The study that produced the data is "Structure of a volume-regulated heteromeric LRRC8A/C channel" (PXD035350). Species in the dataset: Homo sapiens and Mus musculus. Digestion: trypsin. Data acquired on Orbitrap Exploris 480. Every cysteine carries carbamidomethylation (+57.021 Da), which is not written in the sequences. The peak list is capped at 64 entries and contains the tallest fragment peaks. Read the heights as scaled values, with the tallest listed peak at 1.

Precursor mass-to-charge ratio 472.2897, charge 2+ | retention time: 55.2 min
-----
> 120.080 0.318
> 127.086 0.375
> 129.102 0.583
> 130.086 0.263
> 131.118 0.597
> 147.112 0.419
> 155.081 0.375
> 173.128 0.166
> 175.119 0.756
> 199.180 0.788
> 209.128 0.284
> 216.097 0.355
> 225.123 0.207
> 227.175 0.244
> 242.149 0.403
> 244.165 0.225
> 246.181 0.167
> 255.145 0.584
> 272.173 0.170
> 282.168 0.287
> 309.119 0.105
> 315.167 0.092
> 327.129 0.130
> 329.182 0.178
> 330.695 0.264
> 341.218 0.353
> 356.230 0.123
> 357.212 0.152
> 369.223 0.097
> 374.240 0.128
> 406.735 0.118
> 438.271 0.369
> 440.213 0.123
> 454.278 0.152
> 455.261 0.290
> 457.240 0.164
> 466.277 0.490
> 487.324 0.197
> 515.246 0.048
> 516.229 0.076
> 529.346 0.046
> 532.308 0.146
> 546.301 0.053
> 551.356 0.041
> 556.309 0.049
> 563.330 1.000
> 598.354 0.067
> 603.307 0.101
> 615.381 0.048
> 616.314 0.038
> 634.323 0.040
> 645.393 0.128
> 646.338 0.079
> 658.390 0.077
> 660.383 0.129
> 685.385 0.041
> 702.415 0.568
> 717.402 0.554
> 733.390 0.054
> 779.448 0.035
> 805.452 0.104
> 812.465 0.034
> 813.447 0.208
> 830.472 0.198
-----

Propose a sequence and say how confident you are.
LLGPPPPPR
Match probability: 99%

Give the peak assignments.
ion	m/z
y1+	175.119
a2+	199.180
b2+	227.175
y2-NH3+	255.145
y2+	272.173
y5++	282.168
y6++	330.695
y3+	369.223
y4+	466.277
y5-NH3+	546.301
y5+	563.330
y6+	660.383
y7+	717.402
Looks chimeric with: LKNPNAPMLPPPK [z=3] - y1+ 147.112, y2+ 244.165, y3+ 341.218, b3+ 356.230, y4+ 438.271, y5+ 551.356, y7+ 779.448